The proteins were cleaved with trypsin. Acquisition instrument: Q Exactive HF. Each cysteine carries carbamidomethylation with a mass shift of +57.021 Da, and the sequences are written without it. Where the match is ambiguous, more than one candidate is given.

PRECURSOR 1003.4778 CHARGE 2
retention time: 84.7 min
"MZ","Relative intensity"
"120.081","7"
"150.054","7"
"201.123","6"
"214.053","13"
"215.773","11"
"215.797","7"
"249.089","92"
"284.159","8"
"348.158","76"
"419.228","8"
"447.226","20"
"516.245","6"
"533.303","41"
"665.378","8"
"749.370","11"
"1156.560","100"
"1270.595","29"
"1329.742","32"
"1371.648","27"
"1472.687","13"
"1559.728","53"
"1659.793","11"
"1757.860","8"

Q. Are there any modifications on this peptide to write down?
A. Yes. Mods: oxidation on M2.

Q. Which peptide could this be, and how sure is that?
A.
* TM(+15.99)VVSTTNPYFTDTGISR - 0.99

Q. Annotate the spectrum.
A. 120.081 = Imm-F | 201.123 = internal IS | 249.089 = b2 | 284.159 = b3-CH4SO | 348.158 = b3 | 419.228 = a4 | 447.226 = b4 | 516.245 = b5-H2O | 533.303 = y5 | 749.370 = y7 | 1156.560 = y10 | 1270.595 = y11 | 1371.648 = y12 | 1472.687 = y13 | 1559.728 = y14 | 1757.860 = y16

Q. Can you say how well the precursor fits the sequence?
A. Calculated m/z 1003.4804 implies an error of -2.6 ppm.